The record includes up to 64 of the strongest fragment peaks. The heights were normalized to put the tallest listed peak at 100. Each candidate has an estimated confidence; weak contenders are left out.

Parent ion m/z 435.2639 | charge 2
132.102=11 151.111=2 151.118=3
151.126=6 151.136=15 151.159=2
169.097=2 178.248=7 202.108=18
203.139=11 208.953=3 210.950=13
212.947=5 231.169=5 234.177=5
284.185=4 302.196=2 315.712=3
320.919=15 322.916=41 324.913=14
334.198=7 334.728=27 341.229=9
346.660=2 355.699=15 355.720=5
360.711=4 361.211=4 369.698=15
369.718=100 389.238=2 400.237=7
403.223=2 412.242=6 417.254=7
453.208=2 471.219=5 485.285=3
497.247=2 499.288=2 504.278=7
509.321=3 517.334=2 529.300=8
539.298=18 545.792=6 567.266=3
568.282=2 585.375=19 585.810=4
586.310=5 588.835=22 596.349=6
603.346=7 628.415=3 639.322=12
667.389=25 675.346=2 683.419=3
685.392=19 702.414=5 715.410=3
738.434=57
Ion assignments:
132.102	y1+ +L
203.139	y2+ +A
361.211	y4+ +SA
529.300	y6+ +PA
685.392	y7+ +R
341.229	b3+ +LAR
509.321	b5+ +PA
596.349	b6+ +S
667.389	b7+ +A
334.198	b7++
738.434	b8+ +A
369.718	b8++
360.711	b8-H2O++
169.097	internal-PA
Proposed sequence: LARPASAAL
Posterior probability: 0.99
Lower-ranked matches: none close
PTMs: none; Elemental formula: C38H68N12O11; Calculated mass: 868.5131 Da; Precursor mass error: +0.2 ppm; Matched intensity: 40%; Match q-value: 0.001; From protein: Malate dehydrogenase, mitochondrial (MDH2, P40926); Residues the ladder does not order: L1-A2, P4-A5

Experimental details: Sample from Homo sapiens. The sample: material: CD34-enriched hematopoietic progenitor cells from mobilized blood; clinical group: benign (no hematological malignancy); extract: HLA class I peptides (W6/32 immunoaffinity); method: nano-LC-MS/MS, Orbitrap Fusion Lumos, CID, positive. No protease digestion was performed before the peptides were measured. The data were collected using CID fragmentation.